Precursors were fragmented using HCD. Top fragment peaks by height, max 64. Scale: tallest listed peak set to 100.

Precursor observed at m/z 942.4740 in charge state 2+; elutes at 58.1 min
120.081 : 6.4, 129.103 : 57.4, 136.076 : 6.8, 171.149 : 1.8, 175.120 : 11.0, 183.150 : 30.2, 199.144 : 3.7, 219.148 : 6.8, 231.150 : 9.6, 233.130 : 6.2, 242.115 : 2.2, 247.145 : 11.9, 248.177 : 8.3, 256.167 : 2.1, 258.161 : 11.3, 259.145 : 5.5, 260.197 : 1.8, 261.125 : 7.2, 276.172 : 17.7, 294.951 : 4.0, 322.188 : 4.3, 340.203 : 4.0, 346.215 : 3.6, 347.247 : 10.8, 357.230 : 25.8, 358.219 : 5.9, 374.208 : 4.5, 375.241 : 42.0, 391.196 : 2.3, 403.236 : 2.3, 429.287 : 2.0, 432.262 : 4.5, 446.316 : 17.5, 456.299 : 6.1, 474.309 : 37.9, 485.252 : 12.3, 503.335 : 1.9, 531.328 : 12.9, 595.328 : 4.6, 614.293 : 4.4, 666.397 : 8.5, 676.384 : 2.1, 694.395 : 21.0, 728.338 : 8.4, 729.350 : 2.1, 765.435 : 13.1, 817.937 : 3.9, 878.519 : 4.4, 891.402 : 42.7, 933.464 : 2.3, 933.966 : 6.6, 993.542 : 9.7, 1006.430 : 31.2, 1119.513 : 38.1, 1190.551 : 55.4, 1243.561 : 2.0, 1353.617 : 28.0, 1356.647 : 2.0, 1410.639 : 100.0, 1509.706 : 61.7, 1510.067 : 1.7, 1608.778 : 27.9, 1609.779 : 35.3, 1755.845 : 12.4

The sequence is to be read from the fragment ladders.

The neutral mass is 1882.933 Da for the 2+ precursor at m/z 942.4740.

y ions, from the C-terminus, starting at water plus a proton (19.018):
y1 175.120: +156.102 = R
y2 322.188: +147.068 = F
y3 485.252: +163.064 = Y
y4 614.293: +129.041 = E
y5 728.338: +114.045 = N
y6 891.402: +163.064 = Y
y7 1006.430: +115.028 = D
y8 1119.513: +113.083 = L/I
y9 1190.551: +71.038 = A
y10 1353.617: +163.066 = Y
y11 1410.639: +57.022 = G
y12 1509.706: +99.067 = V
y13 1608.778: +99.072 = V
y14 1755.845: +147.067 = F
What is left from the last y ion to MH+: 128.10 = K

b ladder as read from the N-terminus, with a proton (1.007) as the base:
b2 276.172: +275.165 = a gap consistent with F + K
b3 375.241: +99.069 = V
b4 474.309: +99.068 = V
b5 531.328: +57.019 = G
b6 694.395: +163.067 = Y
b7 765.435: +71.040 = A
b8 878.519: +113.084 = L/I
b9 993.542: +115.023 = D

The spectrum matches KFVVGYALDYNEYFR, whose calculated mass is 1882.925 Da. Telling L from I takes more than these masses.

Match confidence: confident
Fragment ions: 120.081: Imm-F, 136.076: Imm-Y, 171.149: int(VV-CO), 175.120: y1, 199.144: int(VV), 219.148: int(FV-CO), 247.145: int(FV), 248.177: a2, 256.167: int(VVG), 258.161: b2-H2O, 259.145: b2-NH3, 276.172: b2, 322.188: y2, 346.215: int(FVV), 347.247: a3, 357.230: b3-H2O, 375.241: b3, 391.196: int(VGYA), 403.236: int(FVVG), 446.316: a4, 456.299: b4-H2O, 474.309: b4, 485.252: y3, 503.335: a5, 531.328: b5, 614.293: y4, 666.397: a6, 676.384: b6-H2O, 694.395: b6, 728.338: y5, 765.435: b7, 878.519: b8, 891.402: y6, 933.464: p-H2O^2, 933.966: p-NH3^2, 993.542: b9, 1006.430: y7, 1119.513: y8, 1190.551: y9, 1353.617: y10, 1410.639: y11, 1509.706: y12, 1608.778: y13, 1609.779: y13 iso1, 1755.845: y14